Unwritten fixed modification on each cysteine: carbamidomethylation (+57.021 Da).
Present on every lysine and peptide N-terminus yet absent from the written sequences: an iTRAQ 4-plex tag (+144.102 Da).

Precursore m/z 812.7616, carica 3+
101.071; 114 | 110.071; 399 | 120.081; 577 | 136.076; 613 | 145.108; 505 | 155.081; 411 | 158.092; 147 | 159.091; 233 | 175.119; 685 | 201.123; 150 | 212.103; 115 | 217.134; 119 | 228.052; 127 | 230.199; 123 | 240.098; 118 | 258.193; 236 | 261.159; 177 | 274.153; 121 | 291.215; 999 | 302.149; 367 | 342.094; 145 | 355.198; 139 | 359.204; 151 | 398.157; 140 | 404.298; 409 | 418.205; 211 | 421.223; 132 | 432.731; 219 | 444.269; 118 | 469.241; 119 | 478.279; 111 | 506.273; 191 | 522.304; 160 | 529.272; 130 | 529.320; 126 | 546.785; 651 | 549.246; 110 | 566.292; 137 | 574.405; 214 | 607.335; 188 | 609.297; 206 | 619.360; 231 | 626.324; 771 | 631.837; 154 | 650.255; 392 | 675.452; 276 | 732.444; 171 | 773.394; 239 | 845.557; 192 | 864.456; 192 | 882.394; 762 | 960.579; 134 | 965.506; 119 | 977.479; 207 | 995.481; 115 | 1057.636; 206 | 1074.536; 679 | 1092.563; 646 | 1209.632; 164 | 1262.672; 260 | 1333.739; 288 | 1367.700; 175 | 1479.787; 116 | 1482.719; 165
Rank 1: LWYCDLQQEPNGITGILK [98%]
Mods: only the fixed ones | Chemical formula: C105[13C]6H174N26[15N]2O31S | Monoisotopic mass: 2435.2763 Da | Precursor error: -5.4 ppm | Bonds covered: 10 of 17 | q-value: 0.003 | Protein: Prolyl endopeptidase (Prep, Q9QUR6) | Location: 261-278 | Taxon: Mus musculus | Order taken from the database: C4-D5, Q7-N11, G12-I13, G15-I16
Peak labels:
ion	m/z
y1+	291.215
y2+	404.298
y4+	574.405
y5+	675.452
y7+	845.557
b1+	258.193
b2+	444.269
b3+	607.335
b5+	882.394
b6+	995.481
a1+	230.199
immonium Q	101.071
immonium Y	136.076
immonium W	159.091
cleaved tag	145.108
Probable second peptide in the scan: RPYMTALDLGVPGFFPPQER/3 at m/z 812.43, with y1+ 175.119, y4+ 529.272, y5+ 626.324, y6+ 773.394, b6+ 864.456, y8+ 977.479, y9+ 1074.536, b8+ 1092.563, b10+ 1262.672

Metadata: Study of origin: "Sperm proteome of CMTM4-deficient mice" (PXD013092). Sample source (organism): Mus musculus. Conditions of this sample: material: sperm; itraq mix: Cmtm4 knockout and wild type. Proteolysis was carried out with trypsin. The instrument in this experiment was Q Exactive.